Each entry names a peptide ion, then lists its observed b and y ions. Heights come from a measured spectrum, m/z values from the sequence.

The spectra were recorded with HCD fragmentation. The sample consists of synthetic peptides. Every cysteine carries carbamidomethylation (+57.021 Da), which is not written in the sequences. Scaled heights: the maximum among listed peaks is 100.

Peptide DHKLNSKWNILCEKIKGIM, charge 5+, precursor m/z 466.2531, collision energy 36
[150.0583, 100] = y1
[253.0931, 47] = b2
[263.1424, 3] = y2
[337.1786, 2] = b8+++
[375.1930, 2] = b9+++
[381.1881, 7] = b3
[402.2313, 2] = y10+++
[412.2247, 8] = b7++
[412.8876, 3] = b10+++
[448.2588, 13] = y4
[450.5823, 1] = b11+++
[489.7592, 9] = y8++
[494.2722, 7] = b4
[505.2643, 12] = b8++
[546.3012, 16] = y9++
[561.3429, 8] = y5
[562.2858, 14] = b9++
[573.9810, 1] = y14+++
[602.8433, 3] = y10++
[608.3151, 3] = b5
[618.8278, 14] = b10++
[659.8647, 2] = y11++
[675.3699, 3] = b11++
[689.0386, 2] = b17+++
[695.3471, 2] = b6
[755.3852, 1] = b12++
[818.4804, 2] = y7
[823.4421, 2] = b7
[978.5111, 2] = y8

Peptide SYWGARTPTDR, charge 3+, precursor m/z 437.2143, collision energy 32
[175.1190, 25] = y1
[251.1026, 4] = b2
[408.7198, 3] = y7++
[437.2305, 55] = y8++
[488.2463, 7] = y4
[530.2701, 100] = y9++
[589.2940, 5] = y5
[611.8018, 4] = y10++

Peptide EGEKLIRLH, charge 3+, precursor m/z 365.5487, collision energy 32
[156.0768, 100] = y1
[187.0713, 4] = b2
[213.1346, 1] = y3++
[269.1608, 9] = y2
[269.6766, 11] = y4++
[326.2187, 23] = y5++
[390.2661, 12] = y6++
[413.7427, 3] = b7++
[425.2619, 24] = y3
[470.2847, 5] = b8++
[483.2982, 3] = y8++
[538.3460, 37] = y4
[651.4301, 28] = y5
[779.5250, 2] = y6

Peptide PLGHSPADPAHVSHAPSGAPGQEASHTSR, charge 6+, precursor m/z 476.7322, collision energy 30
[175.1190, 4] = y1
[203.1159, 6] = b4++
[211.1441, 4] = b2
[246.6319, 6] = b5++
[250.6324, 4] = y4++
[262.1510, 5] = y2
[268.1656, 2] = b3
[294.1484, 4] = y5++
[329.6670, 5] = y6++
[330.6768, 1] = b7++
[357.1722, 64] = y10+++
[360.8456, 2] = b11+++
[363.1987, 18] = y3
[388.1903, 21] = b8++
[394.1883, 4] = y7++
[405.2245, 13] = b4
[436.7167, 2] = b9++
[458.2176, 6] = y8++
[461.2200, 18] = y14+++
[468.5653, 18] = b14+++
[472.2352, 3] = b10++
[486.7283, 26] = y9++
[492.2565, 27] = b5
[500.2576, 14] = y4
[535.2547, 100] = y10++
[540.7647, 9] = b11++
[553.6060, 2] = b17+++
[570.7733, 5] = y11++
[572.6132, 13] = b18+++
[587.2896, 26] = y5
[590.2989, 10] = b12++
[596.2922, 6] = b19+++
[599.2840, 5] = y12++
[633.8149, 11] = b13++
[642.8000, 8] = y13++
[658.3267, 24] = y6
[691.3264, 10] = y14++
[694.3351, 5] = y21+++
[702.3444, 13] = b14++
[737.8629, 23] = b15++
[775.3734, 21] = b8
[787.3693, 21] = y7
[858.4161, 5] = b18++
[893.9346, 3] = b19++
[894.4199, 3] = b28+++
[915.4279, 5] = y8
[943.4632, 5] = b10
[972.4493, 12] = y9
[1069.5021, 8] = y10

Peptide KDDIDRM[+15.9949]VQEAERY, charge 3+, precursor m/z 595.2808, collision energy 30
[182.0812, 29] = y1
[244.1292, 6] = b2
[338.1823, 6] = y2
[359.1561, 6] = b3
[495.2397, 6] = b8++
[538.2620, 15] = y4
[559.2690, 6] = b9++
[587.2672, 9] = b5
[599.2877, 12] = y9++
[656.8011, 15] = y10++
[659.3088, 3] = b11++
[667.3046, 15] = y5
[713.3432, 21] = y11++
[770.8566, 41] = y12++
[795.3632, 12] = y6
[828.3701, 100] = y13++
[894.4316, 6] = y7

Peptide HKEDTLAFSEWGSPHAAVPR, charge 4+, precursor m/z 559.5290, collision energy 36
[175.1190, 19] = y1
[266.1612, 17] = b2
[272.1717, 54] = y2
[306.1428, 10] = b5++
[325.6903, 45] = y6++
[371.2401, 18] = y3
[374.2166, 58] = y7++
[395.2037, 3] = b3
[417.7327, 4] = y8++
[442.2773, 41] = y4
[446.2434, 23] = y9++
[510.2307, 13] = b4
[513.3143, 74] = y5
[539.2831, 43] = y10++
[542.2792, 3] = y15+++
[603.8044, 9] = y11++
[611.2784, 12] = b5
[647.3204, 16] = y12++
[650.3733, 35] = y6
[724.3624, 13] = b6
[747.4260, 100] = y7
[795.3995, 24] = b7
[834.4581, 26] = y8
[891.4796, 76] = y9
[1077.5588, 23] = y10
[1206.6014, 4] = y11

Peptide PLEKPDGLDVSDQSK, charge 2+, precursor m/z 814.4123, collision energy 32
[147.1128, 5] = y1
[211.1441, 41] = b2
[234.1448, 14] = y2
[340.1867, 49] = b3
[362.2034, 9] = y3
[468.2816, 20] = b4
[477.2303, 6] = y4
[483.2505, 2] = b9++
[564.2624, 20] = y5
[565.3344, 1] = b5
[580.7751, 6] = y11++
[633.8143, 2] = b12++
[644.8226, 17] = y12++
[663.3308, 17] = y6
[680.3614, 6] = b6
[697.8436, 1] = b13++
[709.3439, 7] = y13++
[737.3828, 1] = b7
[765.8859, 6] = y14++
[778.3577, 10] = y7
[850.4669, 3] = b8
[891.4418, 2] = y8
[948.4633, 18] = y9
[965.4938, 6] = b9
[1063.4902, 7] = y10
[1064.5623, 5] = b10
[1151.5942, 2] = b11
[1160.5430, 100] = y11
[1266.6212, 6] = b12
[1288.6379, 9] = y12
[1394.6798, 3] = b13
[1417.6805, 6] = y13
[1530.7646, 1] = y14

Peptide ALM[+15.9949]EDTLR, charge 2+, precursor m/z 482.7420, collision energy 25
[175.1190, 6] = y1
[185.1284, 38] = b2
[288.2030, 3] = y2
[332.1638, 11] = b3
[389.2507, 10] = y3
[390.6815, 79] = y6++
[447.2235, 42] = y7++
[461.2065, 2] = b4
[504.2776, 20] = y4
[576.2334, 2] = b5
[633.3203, 63] = y5
[780.3557, 100] = y6
[893.4397, 1] = y7

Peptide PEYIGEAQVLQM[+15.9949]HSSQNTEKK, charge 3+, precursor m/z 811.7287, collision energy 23
[227.1026, 55] = b2
[275.2078, 5] = y2
[390.1660, 50] = b3
[503.2500, 20] = b4
[689.3141, 5] = b6
[723.8539, 10] = y12++
[773.3881, 5] = y13++
[837.4174, 10] = y14++
[872.9360, 20] = y15++
[937.4573, 10] = y16++
[965.9680, 100] = y17++
[1022.5100, 40] = y18++
[1079.9891, 5] = b19++
[1104.0417, 70] = y19++
[1168.5630, 15] = y20++